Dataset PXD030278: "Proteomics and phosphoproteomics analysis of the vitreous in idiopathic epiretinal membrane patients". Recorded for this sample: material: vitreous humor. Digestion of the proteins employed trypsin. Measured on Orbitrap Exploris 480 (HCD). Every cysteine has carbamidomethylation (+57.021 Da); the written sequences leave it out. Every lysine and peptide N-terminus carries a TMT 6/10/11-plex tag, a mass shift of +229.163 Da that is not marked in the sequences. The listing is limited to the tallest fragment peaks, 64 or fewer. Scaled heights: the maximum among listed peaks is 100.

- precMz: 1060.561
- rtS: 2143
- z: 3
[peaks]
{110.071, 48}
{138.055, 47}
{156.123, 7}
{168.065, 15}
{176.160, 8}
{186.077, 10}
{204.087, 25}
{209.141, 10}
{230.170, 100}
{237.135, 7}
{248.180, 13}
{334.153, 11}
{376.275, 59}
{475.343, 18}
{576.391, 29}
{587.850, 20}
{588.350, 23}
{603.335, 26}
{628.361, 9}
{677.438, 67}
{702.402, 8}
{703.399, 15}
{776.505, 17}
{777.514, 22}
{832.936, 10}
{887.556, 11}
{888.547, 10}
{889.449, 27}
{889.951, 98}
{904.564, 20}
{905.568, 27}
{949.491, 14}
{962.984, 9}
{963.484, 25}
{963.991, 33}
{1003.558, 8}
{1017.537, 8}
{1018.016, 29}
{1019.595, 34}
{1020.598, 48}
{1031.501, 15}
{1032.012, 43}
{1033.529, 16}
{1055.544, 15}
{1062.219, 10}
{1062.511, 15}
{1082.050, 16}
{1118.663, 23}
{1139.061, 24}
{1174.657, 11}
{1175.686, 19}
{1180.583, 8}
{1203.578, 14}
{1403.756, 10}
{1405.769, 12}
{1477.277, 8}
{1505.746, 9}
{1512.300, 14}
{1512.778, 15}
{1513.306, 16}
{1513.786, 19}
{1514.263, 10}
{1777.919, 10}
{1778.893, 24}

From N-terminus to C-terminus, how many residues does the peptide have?
21 residues in total.

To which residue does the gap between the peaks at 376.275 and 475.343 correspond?
The difference is 99.068, which corresponds to valine (V), residue mass 99.068.

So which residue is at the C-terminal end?
It is lysine (K).

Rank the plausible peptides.
PFEVKDTEEEDFHVDQVTTVK (prob. 99%)

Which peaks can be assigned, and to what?
mz,ion
110.071,imm. H
230.170,whole tag
376.275,y1
475.343,y2
576.391,y3
587.850,b6++
588.350,b6++ M+1
603.335,b3
628.361,y9++
677.438,y4
702.402,b4
776.505,y5
889.449,b11++
904.564,y6
962.984,b12++
1019.595,y7
1031.501,b13++
1118.663,y8